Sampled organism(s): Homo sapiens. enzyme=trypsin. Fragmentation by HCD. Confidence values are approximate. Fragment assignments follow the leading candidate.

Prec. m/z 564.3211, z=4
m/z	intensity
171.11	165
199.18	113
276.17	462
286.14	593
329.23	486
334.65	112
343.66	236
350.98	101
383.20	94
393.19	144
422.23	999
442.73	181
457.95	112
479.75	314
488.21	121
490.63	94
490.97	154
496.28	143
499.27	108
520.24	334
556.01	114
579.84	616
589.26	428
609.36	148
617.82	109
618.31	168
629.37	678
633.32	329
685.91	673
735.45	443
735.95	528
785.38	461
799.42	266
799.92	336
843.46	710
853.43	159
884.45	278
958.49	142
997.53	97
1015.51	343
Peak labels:
y_5++	329.23
b_6-H2O++	334.65
b_6++	343.66
b_7++	393.19
b_8++	442.73
b_4	488.21
y_13+++	490.63
y_13+++ isotope	490.97
b_9++	499.27
y_15+++	556.01
y_10++	579.84
b_5	589.26
y_11++	629.37
y_12++	685.91
y_13++	735.45
y_13++ isotope	735.95
b_7	785.38
b_15++	799.42
b_15++ isotope	799.92
b_8	884.45
b_9	997.53
ID: RTDDTPVVLVGNKSDLKQLR
Probability: 90%
Modifications: none; Elemental formula: C96H168N30O32; Calculated monoisotopic mass: 2253.2441 Da; Error: +5.0 ppm; Explained intensity: 54%; Protein's organism: Homo sapiens